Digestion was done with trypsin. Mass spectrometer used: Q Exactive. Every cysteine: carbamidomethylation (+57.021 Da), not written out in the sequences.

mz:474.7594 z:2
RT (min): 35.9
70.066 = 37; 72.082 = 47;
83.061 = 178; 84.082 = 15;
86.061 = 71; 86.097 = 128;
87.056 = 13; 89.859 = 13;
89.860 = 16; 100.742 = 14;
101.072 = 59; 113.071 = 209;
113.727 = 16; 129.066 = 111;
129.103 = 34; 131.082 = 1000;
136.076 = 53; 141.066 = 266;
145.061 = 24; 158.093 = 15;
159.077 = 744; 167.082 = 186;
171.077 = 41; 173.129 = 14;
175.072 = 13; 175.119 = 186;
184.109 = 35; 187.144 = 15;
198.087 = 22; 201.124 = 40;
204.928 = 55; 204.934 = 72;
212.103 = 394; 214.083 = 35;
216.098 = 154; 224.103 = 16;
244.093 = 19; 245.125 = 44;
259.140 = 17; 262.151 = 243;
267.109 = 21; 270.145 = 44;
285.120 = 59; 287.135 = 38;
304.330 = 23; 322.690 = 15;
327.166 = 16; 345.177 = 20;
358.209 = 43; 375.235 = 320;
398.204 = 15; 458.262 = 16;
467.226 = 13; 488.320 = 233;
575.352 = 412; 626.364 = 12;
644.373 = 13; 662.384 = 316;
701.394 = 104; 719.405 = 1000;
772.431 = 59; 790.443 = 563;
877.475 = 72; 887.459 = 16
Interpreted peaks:
- y1, 175.119
- y2, 262.151
- y3, 375.235
- y4, 488.320
- y5, 575.352
- y6, 662.384
- y7, 719.405
- y8, 790.443
- y9, 877.475
- b2, 159.077
- b4, 287.135
- y1-NH3, 158.093
- y2-NH3, 245.125
- y3-NH3, 358.209
- y6-H2O, 644.373
- y6-H2O++, 322.690
- y7-H2O, 701.394
- y8-H2O, 772.431
- b2-H2O, 141.066
- b3-H2O, 212.103
- a2, 131.082
- a4, 259.140
- AG-CO internal, 101.072
- AG internal, 129.066
- GS internal, 145.061
- SL-CO internal, 173.129
- SS internal, 175.072
- SAG-H2O internal, 198.087
- SL internal, 201.124
- SAG internal, 216.098
- GSSL internal, 345.177
- immonium L/I, 86.097
Candidate: ASAGSSLISR [secure, 99%]
Formula: C38H69N13O15
Intensity explained: 82%
Cleavages seen: 9 of 9
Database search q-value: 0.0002
Neutral mass: 947.504 Da